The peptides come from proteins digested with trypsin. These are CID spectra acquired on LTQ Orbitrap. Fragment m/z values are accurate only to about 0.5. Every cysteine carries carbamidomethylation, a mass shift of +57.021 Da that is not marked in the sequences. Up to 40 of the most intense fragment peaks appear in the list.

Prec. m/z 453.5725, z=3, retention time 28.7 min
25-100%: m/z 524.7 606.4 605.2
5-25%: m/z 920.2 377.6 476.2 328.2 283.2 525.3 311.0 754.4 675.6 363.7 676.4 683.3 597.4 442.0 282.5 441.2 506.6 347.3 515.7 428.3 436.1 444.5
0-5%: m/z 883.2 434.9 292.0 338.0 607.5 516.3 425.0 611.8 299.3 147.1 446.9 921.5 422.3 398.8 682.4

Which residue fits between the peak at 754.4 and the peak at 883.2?
Gap: 128.8 | Match: glutamate (E) | Residue mass: 129.0

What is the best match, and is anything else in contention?
FYKPFAEELSK
P(correct): 99%
Alternatives: none found

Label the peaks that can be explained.
y1 147.1; a2 283.2; b2 311.0; y3 347.3; b6^2 377.6; y4 476.2; b8^2 506.6; y9^2 524.7; y5 605.2; y10^2 606.4; b5 683.3; b6 754.4; b7 883.2; y8 920.2

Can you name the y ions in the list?
y1, y3, y4, y5, y8, y9 and y10.

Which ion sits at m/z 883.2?
At m/z 883.2 the ion is b7, which denotes the first 7 residues (FYKPFAE), charge 1+.

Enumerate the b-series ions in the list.
b2, b5, b6, b7 and b8.